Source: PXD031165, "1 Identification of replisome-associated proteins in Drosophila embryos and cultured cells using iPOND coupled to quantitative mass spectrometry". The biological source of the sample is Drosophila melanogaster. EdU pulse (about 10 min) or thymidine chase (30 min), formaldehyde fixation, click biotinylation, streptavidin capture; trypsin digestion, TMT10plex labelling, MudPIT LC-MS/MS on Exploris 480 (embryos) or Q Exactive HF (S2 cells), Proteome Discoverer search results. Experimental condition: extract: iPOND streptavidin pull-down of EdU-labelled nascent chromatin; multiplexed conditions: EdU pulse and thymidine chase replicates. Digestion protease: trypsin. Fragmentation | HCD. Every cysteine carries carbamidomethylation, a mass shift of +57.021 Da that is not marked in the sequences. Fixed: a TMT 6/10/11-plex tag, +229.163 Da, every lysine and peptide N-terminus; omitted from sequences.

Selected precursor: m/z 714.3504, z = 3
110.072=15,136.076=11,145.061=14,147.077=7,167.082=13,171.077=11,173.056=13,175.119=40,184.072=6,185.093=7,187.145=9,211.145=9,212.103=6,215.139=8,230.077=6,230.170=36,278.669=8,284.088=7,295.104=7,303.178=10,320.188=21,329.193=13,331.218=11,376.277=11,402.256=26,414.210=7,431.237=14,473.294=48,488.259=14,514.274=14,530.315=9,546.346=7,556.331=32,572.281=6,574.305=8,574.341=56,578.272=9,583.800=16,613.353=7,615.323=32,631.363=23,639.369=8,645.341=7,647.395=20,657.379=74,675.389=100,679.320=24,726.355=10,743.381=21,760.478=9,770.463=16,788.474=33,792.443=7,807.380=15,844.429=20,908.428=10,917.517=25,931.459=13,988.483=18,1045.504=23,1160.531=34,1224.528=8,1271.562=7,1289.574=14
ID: TAATTLEDGGSTQTM(ox)QQR
Probability correct: 99%
Modifications: oxidation on M15; Elemental formula: C82[13C]4H146N25[15N]O35S; Error: +1.1 ppm; Cleavages seen: 14 of 17; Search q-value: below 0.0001; Source protein: LD05679p (Lipt1, Q8SX78); Protein positions: 263-280; Taxon: Drosophila melanogaster; Measured neutral mass: 2140.029 Da; Residues the ladder does not order: D8-S11
Fragment assignments:
int GS: 145.061
int DG: 173.056
y1: 175.119
int TL-CO: 187.145
int TL: 215.139
int DGG: 230.077
cleaved tag: 230.170
y2: 303.178
b1: 331.218
b2: 402.256
y3-NH3: 414.210
y3: 431.237
b3: 473.294
y4-CH4SO: 514.274
a4: 546.346
b4-H2O: 556.331
b4: 574.341
y4: 578.272
y5-CH4SO: 615.323
a5: 647.395
b5-H2O: 657.379
b5: 675.389
y5: 679.320
y6-CH4SO: 743.381
a6: 760.478
b6-H2O: 770.463
b6: 788.474
y6: 807.380
y7-CH4SO: 844.429
y7: 908.428
b7: 917.517
y8-CH4SO: 931.459
y9-CH4SO: 988.483
y10-CH4SO: 1045.504
y11-CH4SO: 1160.531
y11: 1224.528
y12-CH4SO: 1289.574